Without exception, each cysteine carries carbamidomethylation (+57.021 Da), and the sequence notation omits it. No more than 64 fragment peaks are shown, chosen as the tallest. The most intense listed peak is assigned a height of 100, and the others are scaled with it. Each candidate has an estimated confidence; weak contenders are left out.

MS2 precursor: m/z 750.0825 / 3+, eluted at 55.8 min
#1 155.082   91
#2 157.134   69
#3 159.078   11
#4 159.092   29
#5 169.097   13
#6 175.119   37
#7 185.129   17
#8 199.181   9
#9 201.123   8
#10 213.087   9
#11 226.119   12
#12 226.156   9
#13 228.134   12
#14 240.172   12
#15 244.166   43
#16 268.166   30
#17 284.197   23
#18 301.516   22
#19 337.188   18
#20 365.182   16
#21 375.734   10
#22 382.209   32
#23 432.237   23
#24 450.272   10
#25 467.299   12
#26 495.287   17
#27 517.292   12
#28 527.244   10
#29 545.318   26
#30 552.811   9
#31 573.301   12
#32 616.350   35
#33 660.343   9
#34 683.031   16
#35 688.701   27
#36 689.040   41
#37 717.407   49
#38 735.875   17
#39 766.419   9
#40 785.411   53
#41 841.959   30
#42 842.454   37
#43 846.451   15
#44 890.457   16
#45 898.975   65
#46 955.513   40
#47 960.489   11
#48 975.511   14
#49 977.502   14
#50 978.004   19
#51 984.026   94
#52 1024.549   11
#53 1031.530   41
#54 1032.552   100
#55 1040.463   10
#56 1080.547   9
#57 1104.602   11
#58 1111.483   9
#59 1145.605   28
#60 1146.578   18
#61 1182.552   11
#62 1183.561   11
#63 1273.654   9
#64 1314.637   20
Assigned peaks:
1032.552,y19++
984.026,y18++
155.082,int(PG)
157.134,a2+
898.975,y16++
785.411,y14++
717.407,y6+
689.040,y19+++ isotope
1031.530,y9+
955.513,y17++
175.119,y1+
842.454,y15++ isotope
616.350,y5+
382.209,int(PGLN)
841.959,y15++
268.166,int(IPG)
159.092,imm W
688.701,y19+++
545.318,y4+
432.237,y3+
1314.637,y12+
185.129,b2+
735.875,y13++
890.457,y16-NH3++
846.451,y7+
975.511,y18-NH3++
169.097,int(PA)
228.134,int(LN)
960.489,y8+
766.419,b15++
Peptide candidates:
1) AIPGLNIVRPADANETAIAWR: confident
Formula: C100H162N30O29
Cleavages seen: 16 of 20
Protein: Transketolase (tkt, A0ABY6I696)
Protein positions: 508-528
Protein's organism: Streptomyces peucetius

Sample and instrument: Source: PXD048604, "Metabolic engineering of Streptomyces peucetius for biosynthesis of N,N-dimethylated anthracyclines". The material is from Streptomyces peucetius subsp. caesius. Digestion was done with trypsin. Note that the data were acquired on Q Exactive HF with HCD fragmentation.